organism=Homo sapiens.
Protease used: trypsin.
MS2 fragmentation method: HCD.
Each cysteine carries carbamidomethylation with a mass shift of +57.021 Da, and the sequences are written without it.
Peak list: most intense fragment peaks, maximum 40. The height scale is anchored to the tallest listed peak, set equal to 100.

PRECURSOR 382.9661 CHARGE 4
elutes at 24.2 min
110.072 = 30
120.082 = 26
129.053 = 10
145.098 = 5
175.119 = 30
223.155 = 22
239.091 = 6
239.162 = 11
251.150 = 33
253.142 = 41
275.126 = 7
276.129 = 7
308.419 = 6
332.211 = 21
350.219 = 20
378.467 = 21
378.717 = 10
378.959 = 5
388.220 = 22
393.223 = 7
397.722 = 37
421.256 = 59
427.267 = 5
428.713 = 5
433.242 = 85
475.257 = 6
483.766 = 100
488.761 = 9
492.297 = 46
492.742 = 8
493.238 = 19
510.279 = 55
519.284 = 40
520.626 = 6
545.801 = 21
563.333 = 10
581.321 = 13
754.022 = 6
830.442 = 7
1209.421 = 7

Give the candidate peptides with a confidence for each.
1. HLVAAATAQRPTHR | confident

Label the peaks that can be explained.
175.119: y1; 510.279: y4; 397.722: y6++; 433.242: y7++; 483.766: y8++; 519.284: y9++; 251.150: b2; 350.219: b3; 421.256: b4; 492.297: b5; 563.333: b6; 475.257: y8-NH3++; 545.801: y10-H2O++; 581.321: y11-H2O++; 332.211: b3-H2O; 223.155: a2; 378.467: p-H2O++++; 110.072: H immonium; 378.717: p-H2O++++ isotope